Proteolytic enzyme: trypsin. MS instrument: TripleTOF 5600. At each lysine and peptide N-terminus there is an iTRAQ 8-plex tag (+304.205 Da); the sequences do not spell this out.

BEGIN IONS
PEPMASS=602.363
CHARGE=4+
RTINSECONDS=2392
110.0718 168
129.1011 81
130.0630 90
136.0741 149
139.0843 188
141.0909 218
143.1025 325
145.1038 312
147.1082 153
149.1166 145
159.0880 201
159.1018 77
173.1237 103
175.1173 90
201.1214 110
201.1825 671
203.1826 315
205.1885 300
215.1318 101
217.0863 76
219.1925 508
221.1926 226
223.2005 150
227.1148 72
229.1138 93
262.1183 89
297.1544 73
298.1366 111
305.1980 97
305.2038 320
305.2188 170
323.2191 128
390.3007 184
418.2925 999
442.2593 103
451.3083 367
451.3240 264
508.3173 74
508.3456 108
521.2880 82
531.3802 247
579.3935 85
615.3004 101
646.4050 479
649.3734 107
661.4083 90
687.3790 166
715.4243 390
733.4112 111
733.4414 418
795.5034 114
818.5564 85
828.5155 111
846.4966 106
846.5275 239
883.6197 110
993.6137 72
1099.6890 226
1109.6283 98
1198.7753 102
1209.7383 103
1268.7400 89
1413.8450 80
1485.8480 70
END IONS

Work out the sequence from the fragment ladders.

For the precursor at m/z 602.363 in charge state 4+, the neutral mass is 2405.423 Da.

y series from the C-terminal end, starting value H2O + H+ (19.018):
y1 451.3240: +432.3062 = K(+304.21)
y2 883.6197: +432.2957 = K(+304.21)
y4 1099.6890: +216.0693 = a mass that would fit D + T, or E + S
y5 1198.7753: +99.0863 = V
Remainder from the last y ion to MH+: 1207.65 = a gap, left open

The b series goes from the N-terminus, and its starting value is a proton (1.007):
b1 418.2925: +417.2852 = L/I with the terminal +304.21
b2 531.3802: +113.0877 = L/I
b3 646.4050: +115.0248 = D
b4 733.4414: +87.0364 = S
b5 846.5275: +113.0861 = L/I

Between the cleavages of b 846.5275 and y 1198.7753, by the precursor mass: 362.13 = a gap, left open

Result: LLDSL[362.13 Da]V[216.0693 Da]KK, incomplete where a mass is shown. Mass does not tell L from I, so L stands for either.

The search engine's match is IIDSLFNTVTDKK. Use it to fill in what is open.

362.13 Da is FNT, whose residues add up to 362.159.
216.0693 Da is TD, whose residues add up to 216.075.
Its calculated mass is 2405.430 Da, and the precursor gives 2405.423.

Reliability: near certain
Assigned peaks:
  390.30 a1
  418.29 b1
  451.32 y1
  531.38 b2
  646.41 b3
  715.42 b4-18
  733.44 b4
  828.52 b5-18
  846.53 b5
  883.62 y2
  1099.69 y4
  1198.78 y5
  1413.85 y7